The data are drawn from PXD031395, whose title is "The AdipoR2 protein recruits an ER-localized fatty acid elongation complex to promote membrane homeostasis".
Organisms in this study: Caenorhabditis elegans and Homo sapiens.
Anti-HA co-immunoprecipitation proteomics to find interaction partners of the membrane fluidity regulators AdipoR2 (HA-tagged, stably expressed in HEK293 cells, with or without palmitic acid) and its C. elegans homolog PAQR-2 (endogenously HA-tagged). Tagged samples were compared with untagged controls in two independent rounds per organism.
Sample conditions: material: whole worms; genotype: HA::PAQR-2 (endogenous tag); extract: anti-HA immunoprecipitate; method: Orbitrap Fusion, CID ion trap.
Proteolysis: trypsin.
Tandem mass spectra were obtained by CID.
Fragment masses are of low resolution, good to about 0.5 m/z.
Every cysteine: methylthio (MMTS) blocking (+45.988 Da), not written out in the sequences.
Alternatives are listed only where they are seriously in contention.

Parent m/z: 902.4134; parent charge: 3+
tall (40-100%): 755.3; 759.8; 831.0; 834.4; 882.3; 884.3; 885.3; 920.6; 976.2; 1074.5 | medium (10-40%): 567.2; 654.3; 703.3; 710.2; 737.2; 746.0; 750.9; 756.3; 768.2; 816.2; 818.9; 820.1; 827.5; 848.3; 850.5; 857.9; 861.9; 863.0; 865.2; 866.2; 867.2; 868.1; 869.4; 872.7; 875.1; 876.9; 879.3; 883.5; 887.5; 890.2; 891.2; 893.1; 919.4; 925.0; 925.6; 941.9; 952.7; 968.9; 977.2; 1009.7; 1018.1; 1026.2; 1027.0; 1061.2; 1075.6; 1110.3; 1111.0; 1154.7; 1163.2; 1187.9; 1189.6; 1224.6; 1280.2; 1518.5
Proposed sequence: ADQELMTYSHDNIICGITSVSFSK
Conf.: secure, 99%
Mods: only the fixed ones
Calculated monoisotopic mass: 2704.2183 Da
Precursor error: +0.0 ppm
Backbone bonds with an ion: 11 of 23
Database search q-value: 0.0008
Source protein: Guanine nucleotide-binding protein G(I)/G(S)/G(T) subunit beta-1 (GNB1, P62873)
Species: Homo sapiens
Observed mass: 2704.218 Da
Order taken from the database: A1-M6, T7-N12, V20-S21, F22-S23
Fragment annotation: 567.2 y5 | 654.3 y6 | 703.3 b12²⁺ | 750.9 b13-H2O²⁺ | 755.3 y7 | 756.3 y7 isotope | 759.8 b13²⁺ | 816.2 b14²⁺ | 850.5 y8-H2O | 891.2 b15²⁺ | 919.4 b16²⁺ | 925.6 y9 | 976.2 b17²⁺ | 1009.7 y18²⁺ | 1074.5 y10 | 1075.6 y10 isotope | 1163.2 b21²⁺ | 1280.2 b23²⁺ | 1518.5 b13